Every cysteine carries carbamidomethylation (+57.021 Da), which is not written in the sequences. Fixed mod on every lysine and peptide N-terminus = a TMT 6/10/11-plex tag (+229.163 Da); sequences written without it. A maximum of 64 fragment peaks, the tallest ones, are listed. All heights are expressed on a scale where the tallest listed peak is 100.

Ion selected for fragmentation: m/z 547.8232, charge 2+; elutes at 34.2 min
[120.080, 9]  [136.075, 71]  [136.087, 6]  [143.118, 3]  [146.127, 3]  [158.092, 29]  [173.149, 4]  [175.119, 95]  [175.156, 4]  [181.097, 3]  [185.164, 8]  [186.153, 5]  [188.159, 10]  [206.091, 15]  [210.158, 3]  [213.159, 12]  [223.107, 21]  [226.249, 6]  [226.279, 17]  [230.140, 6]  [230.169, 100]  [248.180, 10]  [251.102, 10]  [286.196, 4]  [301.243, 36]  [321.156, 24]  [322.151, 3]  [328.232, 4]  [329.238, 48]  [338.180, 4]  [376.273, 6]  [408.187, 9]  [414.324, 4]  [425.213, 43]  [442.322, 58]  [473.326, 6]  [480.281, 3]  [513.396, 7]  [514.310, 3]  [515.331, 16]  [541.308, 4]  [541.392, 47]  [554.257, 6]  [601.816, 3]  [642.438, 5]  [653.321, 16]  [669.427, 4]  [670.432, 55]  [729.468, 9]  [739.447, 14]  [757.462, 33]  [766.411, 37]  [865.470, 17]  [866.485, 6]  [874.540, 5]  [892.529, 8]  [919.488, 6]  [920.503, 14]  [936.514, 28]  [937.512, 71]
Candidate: VLVESYR (99%)
PTMs: only the fixed ones | Formula: C47[13C]4H84N11[15N]O14 | Precursor mass error: -1.5 ppm | Explained intensity: 72% | Cleavages seen: 6 of 6 | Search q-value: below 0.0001 | Protein: Nucleoredoxin (NXN, Q6DKJ4) | Location: 214-220 | Protein's organism: Homo sapiens | Precursor neutral mass: 1093.632 Da
Peak assignments: {"175.119": "y1", "338.180": "y2", "425.213": "y3", "554.257": "y4", "653.321": "y5", "766.411": "y6", "329.238": "b1", "442.322": "b2", "541.392": "b3", "670.432": "b4", "757.462": "b5", "158.092": "y1-NH3", "321.156": "y2-NH3", "408.187": "y3-NH3", "739.447": "b5-H2O", "301.243": "a1", "414.324": "a2", "513.396": "a3", "642.438": "a4", "729.468": "a5", "185.164": "int(LV-CO)", "213.159": "int(LV)", "223.107": "int(SY-CO)", "251.102": "int(SY)", "136.075": "imm Y", "230.169": "intact tag"}

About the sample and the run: Sample origin: Homo sapiens. Experimental condition: strain: SaOS-2; material: osteosarcoma cells; tmt mix: MST4 overexpression and empty vector control, three replicates each. The sample was digested using trypsin. Mass spectrometer: Orbitrap Fusion. Fragmentation method: HCD.